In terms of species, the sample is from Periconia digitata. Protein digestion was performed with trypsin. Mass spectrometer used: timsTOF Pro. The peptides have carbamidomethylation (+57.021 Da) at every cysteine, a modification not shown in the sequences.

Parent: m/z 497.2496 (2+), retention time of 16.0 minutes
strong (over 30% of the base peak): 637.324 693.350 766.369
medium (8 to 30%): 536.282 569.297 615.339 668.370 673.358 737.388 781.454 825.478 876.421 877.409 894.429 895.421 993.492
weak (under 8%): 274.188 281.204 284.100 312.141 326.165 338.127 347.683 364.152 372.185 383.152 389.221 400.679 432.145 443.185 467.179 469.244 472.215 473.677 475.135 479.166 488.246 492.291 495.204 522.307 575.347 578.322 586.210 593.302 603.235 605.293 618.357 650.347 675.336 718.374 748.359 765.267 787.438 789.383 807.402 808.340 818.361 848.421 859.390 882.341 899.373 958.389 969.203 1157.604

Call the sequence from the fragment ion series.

Given a precursor m/z of 497.2496 and a charge of 2+, the neutral mass equals 992.485 Da.

y ladder, starting at 19.018 for water plus a proton, read from the C-terminus:
y2 274.188: +255.170 = a gap that may be R + V (this step gives no order)
y3 389.221: +115.033 = D
y4 536.282: +147.061 = F
y5 637.324: +101.042 = T
y6 766.369: +129.045 = E
y7 894.429: +128.060 = Q
From the last y ion to the intact peptide (MH+): 99.06 = V

Putting the steps together: VQETFD{255.170}. This is not a full sequence.

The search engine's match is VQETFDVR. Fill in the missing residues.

Gap 255.170 -> VR (255.170)
Calculated mass 992.493 Da; observed 992.485 Da.

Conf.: 99%
Interpreted peaks: 766.369 [y6], 637.324 [y5], 894.429 [y7], 876.421 [y7-H2O], 877.409 [y7-NH3], 993.492 [precursor], 536.282 [y4], 488.246 [precursor-H2O++], 389.221 [y3], 274.188 [y2], 364.152 [int. TFD], 748.359 [y6-H2O], 605.293 [b5], 372.185 [y3-NH3]